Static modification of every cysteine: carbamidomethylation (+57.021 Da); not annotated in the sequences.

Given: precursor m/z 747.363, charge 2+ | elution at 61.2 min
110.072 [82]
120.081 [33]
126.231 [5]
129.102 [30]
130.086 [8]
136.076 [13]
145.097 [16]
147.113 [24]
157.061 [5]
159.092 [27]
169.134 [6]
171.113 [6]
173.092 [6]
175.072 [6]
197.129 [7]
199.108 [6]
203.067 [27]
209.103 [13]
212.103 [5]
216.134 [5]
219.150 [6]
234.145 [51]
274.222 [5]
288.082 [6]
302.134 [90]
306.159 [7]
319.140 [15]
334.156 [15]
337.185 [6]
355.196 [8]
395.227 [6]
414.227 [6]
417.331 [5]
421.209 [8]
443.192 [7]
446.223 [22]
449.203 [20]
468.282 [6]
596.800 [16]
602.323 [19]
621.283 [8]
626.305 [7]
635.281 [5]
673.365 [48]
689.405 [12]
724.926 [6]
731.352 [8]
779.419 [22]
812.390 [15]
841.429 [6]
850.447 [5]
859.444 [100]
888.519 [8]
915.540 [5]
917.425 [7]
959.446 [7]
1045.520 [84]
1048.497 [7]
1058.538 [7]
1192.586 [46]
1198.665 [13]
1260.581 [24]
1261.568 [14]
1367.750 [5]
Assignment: SDVFWWARPDSK, 99%
Modifications: none
Formula: C70H96N18O19
Theoretical neutral mass: 1492.7099 Da
Explained intensity: 66%
Bond coverage: 9 of 11
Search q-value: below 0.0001
Measured neutral mass: 1492.711 Da
Fragment annotation:
110.072 [82] unknown
120.081 [33] immonium F
126.231 [5] unknown
129.102 [30] y1-H2O
130.086 [8] y1-NH3
136.076 [13] unknown
145.097 [16] unknown
147.113 [24] y1
157.061 [5] unknown
159.092 [27] immonium W
169.134 [6] unknown
171.113 [6] unknown
173.092 [6] unknown
175.072 [6] a2
197.129 [7] unknown
199.108 [6] unknown
203.067 [27] b2
209.103 [13] unknown
212.103 [5] unknown
216.134 [5] y2-H2O
219.150 [6] unknown
234.145 [51] y2
274.222 [5] unknown
288.082 [6] unknown
302.134 [90] b3
306.159 [7] int. FW-CO
319.140 [15] unknown
334.156 [15] int. FW
337.185 [6] y6²⁺
355.196 [8] unknown
395.227 [6] unknown
414.227 [6] int. WAR
417.331 [5] unknown
421.209 [8] a4
443.192 [7] unknown
446.223 [22] y4
449.203 [20] b4
468.282 [6] unknown
596.800 [16] y9²⁺
602.323 [19] y5
621.283 [8] unknown
626.305 [7] unknown
635.281 [5] b5
673.365 [48] y6
689.405 [12] unknown
724.926 [6] unknown
731.352 [8] unknown
779.419 [22] unknown
812.390 [15] unknown
841.429 [6] y7-H2O
850.447 [5] unknown
859.444 [100] y7
888.519 [8] unknown
915.540 [5] unknown
917.425 [7] unknown
959.446 [7] unknown
1045.520 [84] y8
1048.497 [7] b8
1058.538 [7] unknown
1192.586 [46] y9
1198.665 [13] unknown
1260.581 [24] b10
1261.568 [14] unknown
1367.750 [5] unknown

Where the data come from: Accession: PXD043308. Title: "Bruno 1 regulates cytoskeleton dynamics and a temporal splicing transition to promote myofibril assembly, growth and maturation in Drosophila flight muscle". organism=Drosophila melanogaster. Sample details: material: flight muscle. The digest was prepared with trypsin. Instrument and fragmentation method: Q Exactive HF, HCD.